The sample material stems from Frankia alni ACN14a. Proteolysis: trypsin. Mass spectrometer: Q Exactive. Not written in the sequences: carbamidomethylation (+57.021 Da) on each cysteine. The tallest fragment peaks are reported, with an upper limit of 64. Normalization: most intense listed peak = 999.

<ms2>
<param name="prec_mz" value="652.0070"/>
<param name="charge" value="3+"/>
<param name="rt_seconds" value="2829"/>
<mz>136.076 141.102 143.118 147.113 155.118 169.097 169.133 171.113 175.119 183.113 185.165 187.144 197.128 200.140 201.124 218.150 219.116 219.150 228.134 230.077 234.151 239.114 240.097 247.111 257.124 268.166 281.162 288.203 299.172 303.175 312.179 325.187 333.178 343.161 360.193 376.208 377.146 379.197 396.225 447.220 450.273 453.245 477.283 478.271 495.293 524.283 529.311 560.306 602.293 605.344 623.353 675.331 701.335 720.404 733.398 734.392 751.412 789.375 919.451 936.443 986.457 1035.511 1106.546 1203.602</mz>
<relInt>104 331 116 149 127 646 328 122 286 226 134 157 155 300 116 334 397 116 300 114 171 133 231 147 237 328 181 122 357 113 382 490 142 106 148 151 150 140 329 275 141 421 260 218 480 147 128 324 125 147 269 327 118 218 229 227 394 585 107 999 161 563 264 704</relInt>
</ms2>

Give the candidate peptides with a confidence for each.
{"QVAPVQQPAVFNDLNDAK": "99%"}

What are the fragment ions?
y8 = 936.443, y11 = 1203.602, AP internal = 169.097, y7 = 789.375, y9 = 1035.511, PVQ internal = 325.187, b5 = 495.293, PVQQ internal = 453.245, b7 = 751.412, b3 = 299.172, y2 = 218.150, AP-28 internal = 141.102, b4 = 396.225, VAP internal = 268.166, PV-28 internal = 169.133, y6 = 675.331, y5 = 560.306, b2 = 228.134, a2 = 200.140, y4 = 447.220, b6 = 623.353, y10 = 1106.546, b5-18 = 477.283, QQ internal = 257.124, b7-18 = 733.398, b5-17 = 478.271, b3-18 = 281.162, PV internal = 197.128, FND internal = 377.146, y1 = 147.113, b6-18 = 605.344, y3 = 333.178, b4-17 = 379.197, VA internal = 171.113, VA-28 internal = 143.118, y2-17 = 201.124, ND internal = 230.077, NDL internal = 343.161

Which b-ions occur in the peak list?
b2, b3, b4, b5, b6 and b7.

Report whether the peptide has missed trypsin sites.
There are none.

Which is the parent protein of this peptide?
ABC transporter substrate-binding protein (FRAAL2382, Q0RN61), residues 172 to 189.

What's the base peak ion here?
That's y8 at m/z 936.443, in other words the last 8 residues (FNDLNDAK), charge 1+.